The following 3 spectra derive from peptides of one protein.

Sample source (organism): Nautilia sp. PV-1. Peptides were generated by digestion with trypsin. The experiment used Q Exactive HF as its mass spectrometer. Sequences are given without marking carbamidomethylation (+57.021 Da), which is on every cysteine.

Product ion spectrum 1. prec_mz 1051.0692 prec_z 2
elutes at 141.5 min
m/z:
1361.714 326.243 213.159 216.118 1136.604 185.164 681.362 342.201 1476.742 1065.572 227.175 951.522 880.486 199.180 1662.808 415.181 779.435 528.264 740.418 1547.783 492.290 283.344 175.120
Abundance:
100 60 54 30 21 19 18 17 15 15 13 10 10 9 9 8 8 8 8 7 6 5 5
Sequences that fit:
#1 VLLIDADPQANATSSLGFLR, probability 99%
Fragment ions: y13+ at 1361.714; b3+ at 326.243; b2+ at 213.159; y11+ at 1136.604; a2+ at 185.164; y13++ at 681.362; int. LID at 342.201; y14+ at 1476.742; y10+ at 1065.572; int. LL at 227.175; y9+ at 951.522; y8+ at 880.486; int. LL-CO at 199.180; y16+ at 1662.808; int. IDAD at 415.181; y7+ at 779.435; b7+ at 740.418; y15+ at 1547.783; y4+ at 492.290; y1+ at 175.120

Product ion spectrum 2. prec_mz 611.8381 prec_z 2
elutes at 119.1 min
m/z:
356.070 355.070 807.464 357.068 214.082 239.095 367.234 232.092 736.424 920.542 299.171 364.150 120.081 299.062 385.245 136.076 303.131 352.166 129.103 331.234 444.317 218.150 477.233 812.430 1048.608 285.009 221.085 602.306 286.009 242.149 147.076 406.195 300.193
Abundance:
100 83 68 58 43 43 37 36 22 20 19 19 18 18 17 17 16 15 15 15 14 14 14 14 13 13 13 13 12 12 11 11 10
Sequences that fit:
#1 SSGALAYELLAK, probability 99%
Fragment ions: y7+ at 807.464; b3-H2O+ at 214.082; b3+ at 232.092; y6+ at 736.424; y8+ at 920.542; int. AYE at 364.150; imm. Y at 136.076; b4+ at 303.131; y1-H2O+ at 129.103; y3+ at 331.234; y4+ at 444.317; y2+ at 218.150; int. LAYE at 477.233; y10+ at 1048.608; int. GAL at 242.149; a2+ at 147.076; int. YEL at 406.195

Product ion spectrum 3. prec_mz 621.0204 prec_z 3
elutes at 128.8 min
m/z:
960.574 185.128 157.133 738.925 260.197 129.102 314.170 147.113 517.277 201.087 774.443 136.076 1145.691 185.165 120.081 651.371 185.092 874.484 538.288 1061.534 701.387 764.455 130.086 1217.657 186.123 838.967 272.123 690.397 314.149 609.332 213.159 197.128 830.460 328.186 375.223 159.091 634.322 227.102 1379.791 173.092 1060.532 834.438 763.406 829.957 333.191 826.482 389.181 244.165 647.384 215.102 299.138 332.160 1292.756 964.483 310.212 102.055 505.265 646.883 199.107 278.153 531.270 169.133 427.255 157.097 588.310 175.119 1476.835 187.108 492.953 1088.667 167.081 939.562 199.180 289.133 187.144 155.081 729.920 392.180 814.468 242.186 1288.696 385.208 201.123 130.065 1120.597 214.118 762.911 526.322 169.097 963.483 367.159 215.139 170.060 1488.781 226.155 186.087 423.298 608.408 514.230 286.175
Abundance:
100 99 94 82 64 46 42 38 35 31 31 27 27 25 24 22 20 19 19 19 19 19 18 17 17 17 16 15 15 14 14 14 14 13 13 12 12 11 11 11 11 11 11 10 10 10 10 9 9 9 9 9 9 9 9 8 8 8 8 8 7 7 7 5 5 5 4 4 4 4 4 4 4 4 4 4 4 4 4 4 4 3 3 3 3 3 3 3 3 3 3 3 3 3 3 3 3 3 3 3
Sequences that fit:
#1 LAEAPSFGKPVILYDIK, probability 99%
Fragment ions: y8+ at 960.574; b2+ at 185.128; a2+ at 157.133; y13++ at 738.925; y2+ at 260.197; y1-H2O+ at 129.102; b3+ at 314.170; y1+ at 147.113; int. PSFGK at 517.277; int. AE at 201.087; y14++ at 774.443; imm. Y at 136.076; y10+ at 1145.691; int. VI-CO at 185.165; imm. F at 120.081; y5+ at 651.371; int. PS at 185.092; y16++ at 874.484; y4+ at 538.288; int. PVILYD at 701.387; y6+ at 764.455; y1-NH3+ at 130.086; int. GK at 186.123; y15++ at 838.967; int. AEA at 272.123; y12++ at 690.397; int. PSF-H2O at 314.149; int. VI at 213.159; int. PV at 197.128; y15-NH3++ at 830.460; y3+ at 375.223; y12+ at 1379.791; int. AE-CO at 173.092; y15-H2O++ at 829.957; int. FGK at 333.191; int. PSFG at 389.181; y11++ M+1 at 647.384; int. PSF at 332.160; y11+ at 1292.756; int. PVI at 310.212; imm. E at 102.055; int. ILYD at 505.265; y11++ at 646.883; int. PV-CO at 169.133; int. PS-CO at 157.097; y13+ at 1476.835; y9+ at 1088.667; int. PS-H2O at 167.081; y13-H2O++ at 729.920; int. LYD at 392.180; y2-H2O+ at 242.186; b4+ at 385.208; int. AP at 169.097; int. KP at 226.155; int. PVIL at 423.298; a3+ at 286.175

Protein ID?
Cobyrinic Acid a,c-diamide synthase (NAMH_0315, B9L7Y0, Nautilia profundicola).

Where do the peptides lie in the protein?
VLLIDADPQANATSSLGFLR (34-53), LAEAPSFGKPVILYDIK (226-242), SSGALAYELLAK (243-254).

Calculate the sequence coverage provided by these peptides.
Of the 262 residues in the protein, the peptides cover 49, or 19%.